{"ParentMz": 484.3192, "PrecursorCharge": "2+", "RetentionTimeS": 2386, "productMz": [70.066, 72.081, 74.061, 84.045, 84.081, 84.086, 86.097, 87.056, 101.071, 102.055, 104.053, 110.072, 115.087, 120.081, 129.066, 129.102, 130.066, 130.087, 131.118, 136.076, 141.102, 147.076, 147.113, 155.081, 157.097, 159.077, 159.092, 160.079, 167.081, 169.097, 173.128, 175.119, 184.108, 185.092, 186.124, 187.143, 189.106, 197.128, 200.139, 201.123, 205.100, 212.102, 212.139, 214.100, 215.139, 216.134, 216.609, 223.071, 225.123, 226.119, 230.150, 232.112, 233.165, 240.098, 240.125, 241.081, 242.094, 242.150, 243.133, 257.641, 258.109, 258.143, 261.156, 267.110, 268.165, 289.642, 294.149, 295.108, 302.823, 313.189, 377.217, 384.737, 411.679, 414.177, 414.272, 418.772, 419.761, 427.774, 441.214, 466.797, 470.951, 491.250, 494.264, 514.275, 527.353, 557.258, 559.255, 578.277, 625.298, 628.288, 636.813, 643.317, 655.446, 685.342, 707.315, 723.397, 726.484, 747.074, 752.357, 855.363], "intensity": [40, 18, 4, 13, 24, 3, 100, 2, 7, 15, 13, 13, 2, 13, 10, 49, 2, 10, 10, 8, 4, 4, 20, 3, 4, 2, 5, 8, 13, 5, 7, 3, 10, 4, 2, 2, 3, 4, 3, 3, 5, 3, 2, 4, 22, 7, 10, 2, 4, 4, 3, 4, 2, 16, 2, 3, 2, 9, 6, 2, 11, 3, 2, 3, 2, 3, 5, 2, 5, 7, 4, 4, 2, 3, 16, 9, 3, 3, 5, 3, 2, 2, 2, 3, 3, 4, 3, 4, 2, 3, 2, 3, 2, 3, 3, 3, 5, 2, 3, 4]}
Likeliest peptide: IQAKIPGLK
Estimated confidence: secure
Mods: none
Elemental formula: C45H82N12O11
Calculated monoisotopic mass: 966.6226 Da
Intensity explained: 43%
Bonds covered: 6 of 8
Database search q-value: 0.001
Order not shown by the fragments: P6-L8
Fragment matches: y1 (147.113) | y4 (414.272) | y5 (527.353) | y6 (655.446) | y7 (726.484) | y8(2+) (427.774) | b2 (242.150) | b3 (313.189) | y1-18 (129.102) | y1-17 (130.087) | b2-17 (225.123) | b4-18(2+) (212.139) | internal IPG (268.165) | imm(P) (70.066) | imm(Q-17) (84.045) | imm(K-17) (84.081) | imm(L/I) (86.097) | imm(Q) (101.071)

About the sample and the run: The sample under study is from Mus musculus. Sample conditions: strain: NRAS-mutated mouse melanoma cells; material: cultured melanoma cells; medium: HAM F-12 with 10% fetal bovine serum; extract: anti-ARAF immunoprecipitation, on-bead tryptic digest. Proteolysis: trypsin. Instrument: Q Exactive HF-X, HCD.